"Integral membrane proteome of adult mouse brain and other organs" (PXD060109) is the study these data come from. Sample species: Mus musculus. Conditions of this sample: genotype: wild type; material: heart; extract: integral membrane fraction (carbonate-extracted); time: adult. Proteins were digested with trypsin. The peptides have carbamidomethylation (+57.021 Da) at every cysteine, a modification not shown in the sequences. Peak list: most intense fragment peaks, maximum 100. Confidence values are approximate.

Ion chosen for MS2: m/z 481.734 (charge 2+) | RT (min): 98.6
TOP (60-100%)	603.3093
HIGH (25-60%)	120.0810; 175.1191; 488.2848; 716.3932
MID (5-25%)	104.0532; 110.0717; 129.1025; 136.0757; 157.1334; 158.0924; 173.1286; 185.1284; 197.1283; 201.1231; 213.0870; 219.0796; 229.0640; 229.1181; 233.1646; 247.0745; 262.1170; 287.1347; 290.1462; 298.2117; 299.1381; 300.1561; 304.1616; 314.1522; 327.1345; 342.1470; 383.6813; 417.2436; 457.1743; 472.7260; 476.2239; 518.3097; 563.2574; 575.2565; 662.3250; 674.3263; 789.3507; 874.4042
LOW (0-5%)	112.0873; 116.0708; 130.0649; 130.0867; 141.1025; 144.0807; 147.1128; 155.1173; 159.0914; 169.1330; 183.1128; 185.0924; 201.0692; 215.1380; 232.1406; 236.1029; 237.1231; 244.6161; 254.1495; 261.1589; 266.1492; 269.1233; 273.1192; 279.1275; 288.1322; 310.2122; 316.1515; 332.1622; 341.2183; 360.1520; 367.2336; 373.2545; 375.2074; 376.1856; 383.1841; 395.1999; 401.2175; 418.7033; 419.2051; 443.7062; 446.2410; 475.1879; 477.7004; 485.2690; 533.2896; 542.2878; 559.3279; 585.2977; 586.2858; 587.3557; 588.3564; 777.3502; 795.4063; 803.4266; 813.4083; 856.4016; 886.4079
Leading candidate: (+27.99)-MSLDAIER (strong)
Modified residues: formylation on the N-terminus; Formula: C39H67N11O15S; Theoretical neutral mass: 961.4539 Da; Intensity explained: 53%; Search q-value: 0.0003; Organism: Mus musculus; Observed mass: 961.453 Da; Order not fixed by the main ion series: none
Fragment matches: 603.3093 = y5; 175.1191 = y1; 488.2848 = y4; 716.3932 = y6; 229.0640 = b2-18; 185.1284 = AI internal; 173.1286 = SL-28 internal; 157.1334 = AI-28 internal; 417.2436 = y3; 304.1616 = y2; 247.0745 = b2; 104.0532 = imm(M); 457.1743 = b4-18; 342.1470 = b3-18; 287.1347 = y2-17; 201.1231 = SL internal; 472.7260 = p-18^2; 229.1181 = LD internal; 219.0796 = a2; 158.0924 = y1-17; 300.1561 = LDA internal; 183.1128 = SL-18 internal; 803.4266 = y7; 586.2858 = y5-17; 332.1622 = a3; 585.2977 = y5-18; 112.0873 = imm(R-17); 316.1515 = SLD internal; 475.1879 = b4